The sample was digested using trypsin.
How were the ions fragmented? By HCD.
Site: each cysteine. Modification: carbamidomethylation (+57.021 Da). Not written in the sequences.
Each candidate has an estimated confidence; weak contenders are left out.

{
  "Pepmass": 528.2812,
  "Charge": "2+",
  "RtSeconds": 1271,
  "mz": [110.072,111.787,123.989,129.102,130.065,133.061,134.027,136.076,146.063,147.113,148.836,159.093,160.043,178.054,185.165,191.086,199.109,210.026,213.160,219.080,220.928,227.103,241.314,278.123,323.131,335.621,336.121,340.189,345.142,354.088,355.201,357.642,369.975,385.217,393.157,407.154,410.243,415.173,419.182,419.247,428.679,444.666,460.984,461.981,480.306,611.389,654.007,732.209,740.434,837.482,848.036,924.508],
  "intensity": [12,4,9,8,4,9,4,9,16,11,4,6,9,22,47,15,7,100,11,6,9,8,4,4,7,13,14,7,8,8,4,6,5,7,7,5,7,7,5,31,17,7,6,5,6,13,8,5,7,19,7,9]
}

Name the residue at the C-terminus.
K = lysine.

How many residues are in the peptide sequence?
9 residues in total.

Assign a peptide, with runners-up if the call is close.
* MSPELLTHK, probability 0.99

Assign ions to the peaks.
110.072 Imm-H; 129.102 y1-H2O; 147.113 y1; 191.086 a2; 219.080 b2; 340.189 int(PEL); 385.217 y3; 410.243 y7-H2O^2; 419.247 y7^2; 611.389 y5; 740.434 y6; 837.482 y7; 924.508 y8

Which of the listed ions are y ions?
y1, y3, y5, y6, y7 and y8.

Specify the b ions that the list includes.
b2.

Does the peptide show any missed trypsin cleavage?
Zero.